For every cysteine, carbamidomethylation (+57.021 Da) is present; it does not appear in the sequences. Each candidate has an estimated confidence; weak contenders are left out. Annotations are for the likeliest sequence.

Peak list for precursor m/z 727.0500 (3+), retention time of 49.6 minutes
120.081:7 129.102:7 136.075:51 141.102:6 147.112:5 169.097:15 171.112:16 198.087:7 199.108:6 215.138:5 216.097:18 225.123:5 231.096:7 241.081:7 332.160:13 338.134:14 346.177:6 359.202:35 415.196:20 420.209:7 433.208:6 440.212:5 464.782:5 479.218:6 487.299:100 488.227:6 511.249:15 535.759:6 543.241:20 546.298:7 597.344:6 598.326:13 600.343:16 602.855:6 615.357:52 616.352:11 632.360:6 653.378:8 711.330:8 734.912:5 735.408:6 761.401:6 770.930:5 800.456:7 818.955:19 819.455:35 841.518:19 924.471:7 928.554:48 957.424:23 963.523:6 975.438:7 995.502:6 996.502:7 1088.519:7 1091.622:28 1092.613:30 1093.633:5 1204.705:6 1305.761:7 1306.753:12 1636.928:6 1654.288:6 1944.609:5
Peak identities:
129.102 → y1-H2O
136.075 → Y immonium
141.102 → int. PA-CO
147.112 → y1
169.097 → int. PA
171.112 → a2
198.087 → int. SQ-H2O
199.108 → b2
215.138 → int. TL
216.097 → int. SQ
332.160 → int. PAY
433.208 → int. PAYT
464.782 → y8²⁺
487.299 → y4
543.241 → b5
597.344 → y5-H2O
598.326 → y5-NH3
602.855 → y10²⁺
615.357 → y5
653.378 → y11²⁺
711.330 → b7
734.912 → y12²⁺
735.408 → y12²⁺ M+1
818.955 → y14²⁺
819.455 → y14²⁺ M+1
841.518 → y7
928.554 → y8
957.424 → b9-H2O
975.438 → b9
1088.519 → b10
1091.622 → y9
1204.705 → y10
1305.761 → y11
Proposed peptide: PTSQEPAYTLYSLIQPSRK
Certainty: secure
Not ruled out: -
Monoisotopic mass: 2178.1321 Da
Precursor mass error: -1.8 ppm
Backbone bonds with an ion: 11 of 18
Source protein: Natural killer cell receptor 2B4 (CD244, Q9BZW8)
Protein positions: 307-325
Protein's organism: Homo sapiens

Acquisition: The biological source of the sample is Homo sapiens. Fragmentation technique: HCD.